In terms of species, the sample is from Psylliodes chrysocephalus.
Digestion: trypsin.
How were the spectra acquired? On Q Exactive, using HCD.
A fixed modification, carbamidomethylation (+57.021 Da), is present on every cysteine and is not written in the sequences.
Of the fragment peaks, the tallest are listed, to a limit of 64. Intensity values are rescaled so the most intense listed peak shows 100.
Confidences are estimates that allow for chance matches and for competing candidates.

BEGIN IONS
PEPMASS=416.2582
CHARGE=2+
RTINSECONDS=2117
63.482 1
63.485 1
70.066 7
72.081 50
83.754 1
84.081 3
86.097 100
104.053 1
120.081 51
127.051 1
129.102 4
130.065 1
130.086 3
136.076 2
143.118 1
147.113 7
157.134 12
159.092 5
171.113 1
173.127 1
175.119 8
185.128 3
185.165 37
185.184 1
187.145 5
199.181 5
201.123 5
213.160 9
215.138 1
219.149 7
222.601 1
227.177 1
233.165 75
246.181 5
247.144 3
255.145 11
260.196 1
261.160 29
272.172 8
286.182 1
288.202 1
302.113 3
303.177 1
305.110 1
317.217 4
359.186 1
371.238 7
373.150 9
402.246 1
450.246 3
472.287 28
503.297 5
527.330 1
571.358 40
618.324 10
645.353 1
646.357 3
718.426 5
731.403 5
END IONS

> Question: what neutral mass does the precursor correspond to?
The neutral mass is 830.502 Da, from (m/z − 1.00728) × 2.

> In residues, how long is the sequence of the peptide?
A total of 7 residues.

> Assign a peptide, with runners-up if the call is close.
LFVTVPR
Confidence: secure, 99%

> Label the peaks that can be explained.
y1 at 175.119; y2 at 272.172; y3 at 371.238; y4 at 472.287; y5 at 571.358; y5²⁺ at 286.182; y6 at 718.426; b2 at 261.160; y2-NH3 at 255.145; a2 at 233.165; int. VT-CO at 173.127; int. VT at 201.123; int. FV-CO at 219.149; int. FV at 247.144; immonium P at 70.066; immonium V at 72.081; immonium L/I at 86.097; immonium F at 120.081

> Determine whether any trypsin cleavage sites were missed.
None.

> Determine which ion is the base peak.
The ion immonium L/I gives the peak at m/z 86.097; it corresponds to the immonium ion of leucine or isoleucine.

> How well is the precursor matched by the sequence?
m/z (calc) = 416.2580; error = +0.5 ppm.

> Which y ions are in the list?
y1, y2, y3, y4, y5 and y6.